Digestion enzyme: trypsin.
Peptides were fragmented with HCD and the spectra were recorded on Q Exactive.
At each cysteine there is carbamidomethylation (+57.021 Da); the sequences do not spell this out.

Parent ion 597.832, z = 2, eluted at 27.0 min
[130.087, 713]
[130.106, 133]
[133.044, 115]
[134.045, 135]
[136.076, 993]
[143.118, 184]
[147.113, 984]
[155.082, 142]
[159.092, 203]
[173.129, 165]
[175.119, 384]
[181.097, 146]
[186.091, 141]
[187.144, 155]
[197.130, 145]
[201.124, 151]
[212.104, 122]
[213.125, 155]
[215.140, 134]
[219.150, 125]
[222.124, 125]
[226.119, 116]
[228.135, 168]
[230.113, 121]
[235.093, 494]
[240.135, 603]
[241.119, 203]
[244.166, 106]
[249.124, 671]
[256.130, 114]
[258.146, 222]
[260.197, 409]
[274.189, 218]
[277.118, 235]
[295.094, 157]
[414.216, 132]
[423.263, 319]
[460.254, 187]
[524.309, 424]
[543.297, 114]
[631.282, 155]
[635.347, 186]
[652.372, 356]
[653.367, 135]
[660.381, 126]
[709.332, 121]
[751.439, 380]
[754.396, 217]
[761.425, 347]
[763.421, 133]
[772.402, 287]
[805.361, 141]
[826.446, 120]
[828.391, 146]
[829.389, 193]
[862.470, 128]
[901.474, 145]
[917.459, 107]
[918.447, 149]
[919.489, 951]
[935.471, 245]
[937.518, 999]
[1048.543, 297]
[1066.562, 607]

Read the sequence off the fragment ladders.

At charge 2+, a precursor m/z of 597.832 gives a neutral mass of 1193.649 Da.

y fragments, read from the C-terminus, starting with one water and one proton (19.018):
y1 147.113: +128.095 = K
y2 260.197: +113.084 = L/I
y3 423.263: +163.066 = Y
y4 524.309: +101.046 = T
y5 652.372: +128.063 = Q
y6 751.439: +99.067 = V
y7 937.518: +186.079 = W
y8 1066.562: +129.044 = E
Last y -> MH+ (whole peptide): 128.09 = K

Reading the b ions from the N-terminus, with a proton (1.007) as the start:
b2 258.146: +257.139 = tentatively E + K, or R + T, order unknown
b4 543.297: +285.151 = tentatively E + R, or V + W, order unknown
b6 772.402: +229.105 = tentatively Q + T, order unknown
b7 935.471: +163.069 = Y
b8 1048.543: +113.072 = L/I
Interval from the last b ion to the full peptide (MH+ less H2O): 128.10 = K

The match is the peptide KEWVQTYIK. Its calculated mass is 1193.644 Da. The masses do not tell L from I, so that choice is not read from the ladders.

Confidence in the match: 0.99
Peak identities:
m/z 147.113: y1
m/z 260.197: y2
m/z 423.263: y3
m/z 524.309: y4
m/z 652.372: y5
m/z 751.439: y6
m/z 937.518: y7
m/z 1066.562: y8
m/z 258.146: b2
m/z 543.297: b4
m/z 772.402: b6
m/z 935.471: b7
m/z 1048.543: b8
m/z 130.087: y1-17
m/z 635.347: y5-17
m/z 460.254: y7-18^2+
m/z 240.135: b2-18
m/z 241.119: b2-17
m/z 754.396: b6-18
m/z 917.459: b7-18
m/z 918.447: b7-17
m/z 212.104: internal QT-18
m/z 228.135: internal VQ
m/z 230.113: internal QT
m/z 414.216: internal WVQ
m/z 136.076: imm. Y
m/z 159.092: imm. W